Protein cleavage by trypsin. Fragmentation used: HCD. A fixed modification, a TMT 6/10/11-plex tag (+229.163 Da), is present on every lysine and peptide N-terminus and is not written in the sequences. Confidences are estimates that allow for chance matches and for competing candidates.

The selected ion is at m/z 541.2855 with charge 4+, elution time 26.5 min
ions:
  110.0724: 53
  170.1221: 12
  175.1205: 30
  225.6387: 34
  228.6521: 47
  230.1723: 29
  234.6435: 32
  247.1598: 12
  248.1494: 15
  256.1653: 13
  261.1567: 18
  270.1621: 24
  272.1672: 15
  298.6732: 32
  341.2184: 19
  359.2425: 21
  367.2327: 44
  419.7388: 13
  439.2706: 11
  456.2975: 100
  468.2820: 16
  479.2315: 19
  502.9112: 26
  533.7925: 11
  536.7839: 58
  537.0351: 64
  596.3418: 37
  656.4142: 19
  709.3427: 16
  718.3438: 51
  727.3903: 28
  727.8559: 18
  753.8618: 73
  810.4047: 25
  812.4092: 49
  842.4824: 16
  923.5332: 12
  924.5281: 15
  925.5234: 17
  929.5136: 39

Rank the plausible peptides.
HTAGLEEEHSDALSPAIR (prob. 99%)

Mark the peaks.
mz,ion
456.30,y4
753.86,b12(2+)
537.04,precursor-NH3(4+)
536.78,precursor-H2O(4+)
110.07,immonium H
718.34,b11(2+)
812.41,y15(2+)
228.65,y4(2+)
367.23,b1
929.51,y9
596.34,b4
225.64,b2-H2O(2+)
234.64,b2(2+)
298.67,b4(2+)
175.12,y1
230.17,tag ion
502.91,b12(3+)
810.40,b13(2+)
270.16,b3(2+)
359.24,y3
656.41,y6
479.23,b11(3+)
261.16,b3-H2O(2+)
709.34,b11-H2O(2+)
468.28,b2
842.48,y8
272.17,y5(2+)
419.74,b6(2+)
439.27,y4-NH3
533.79,y10(2+)

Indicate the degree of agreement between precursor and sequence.
That is an error of +7.5 ppm, since the calculated m/z is 541.2814.

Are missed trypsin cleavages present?
Missed cleavages: none.

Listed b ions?
b1, b2, b3, b4, b6, b11, b12 and b13.

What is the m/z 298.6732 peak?
Ion: b4(2+). m/z: 298.6732. Corresponds to the first 4 residues (HTAG), charge 2+.